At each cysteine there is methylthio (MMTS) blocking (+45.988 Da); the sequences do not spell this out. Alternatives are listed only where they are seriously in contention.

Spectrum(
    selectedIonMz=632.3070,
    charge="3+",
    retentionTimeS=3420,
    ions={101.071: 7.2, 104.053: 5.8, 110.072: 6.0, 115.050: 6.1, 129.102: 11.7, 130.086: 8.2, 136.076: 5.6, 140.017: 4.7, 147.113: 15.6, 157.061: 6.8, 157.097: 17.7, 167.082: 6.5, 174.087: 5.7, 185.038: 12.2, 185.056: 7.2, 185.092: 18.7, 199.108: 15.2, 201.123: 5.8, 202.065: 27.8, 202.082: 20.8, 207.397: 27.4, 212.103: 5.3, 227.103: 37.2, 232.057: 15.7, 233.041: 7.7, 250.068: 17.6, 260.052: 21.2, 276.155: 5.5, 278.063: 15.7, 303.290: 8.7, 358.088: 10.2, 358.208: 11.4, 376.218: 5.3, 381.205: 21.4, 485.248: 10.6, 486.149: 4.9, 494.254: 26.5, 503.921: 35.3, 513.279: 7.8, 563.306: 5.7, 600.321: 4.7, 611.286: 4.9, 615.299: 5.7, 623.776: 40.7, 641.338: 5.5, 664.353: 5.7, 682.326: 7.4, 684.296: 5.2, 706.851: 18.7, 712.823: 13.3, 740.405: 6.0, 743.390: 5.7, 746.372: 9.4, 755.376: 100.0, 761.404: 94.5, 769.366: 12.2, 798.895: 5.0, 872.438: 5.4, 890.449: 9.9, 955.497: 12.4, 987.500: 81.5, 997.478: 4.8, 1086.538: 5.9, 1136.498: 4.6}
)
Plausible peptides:
#1 SNPSPPSAAMGSAVQHSAAK, 0.99
PTMs: none
Elemental formula: C78H127N25O28S
Share of listed intensity explained: 29%
Backbone bonds with an ion: 11 of 19
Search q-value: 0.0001
Protein: Nuclear pore complex protein Nup214 (Nup214, Q80U93)
Taxon: Mus musculus
What each peak is: 101.071 (imm. Q) | 104.053 (imm. M) | 110.072 (imm. H) | 129.102 (y1-H2O) | 130.086 (y1-NH3) | 147.113 (y1) | 174.087 (a2) | 185.056 (b2-NH3) | 201.123 (y2-NH3) | 202.082 (b2) | 358.208 (y4-H2O) | 376.218 (y4) | 513.279 (y5) | 641.338 (y6) | 706.851 (y15^2) | 740.405 (y7) | 746.372 (y16-H2O^2) | 755.376 (y16^2) | 798.895 (y17^2) | 955.497 (y10) | 1086.538 (y11)
Another precursor seems to contribute: QCPEPTSTVEK, 2+, precursor 632.78. Ions: 276.155 (y2) | 278.063 (b2) | 563.306 (y5) | 664.353 (y6) | 761.404 (y7) | 890.449 (y8) | 987.500 (y9) | 1136.498 (y10)

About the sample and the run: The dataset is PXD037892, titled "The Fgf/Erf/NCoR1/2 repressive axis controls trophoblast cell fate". The sample was taken from Mus musculus. Conditions of this sample: strain: TSGFP trophoblast stem cell line; material: trophoblast stem cells; genotype: Tbl1x-3xFlag overexpression; treatment: PD0325901; dose: 3 µM; extract: anti-FLAG co-immunoprecipitation of nuclear extract, on-bead digest; method: Q Exactive HF. Peptides were produced with trypsin as the protease. The fragments were produced by HCD.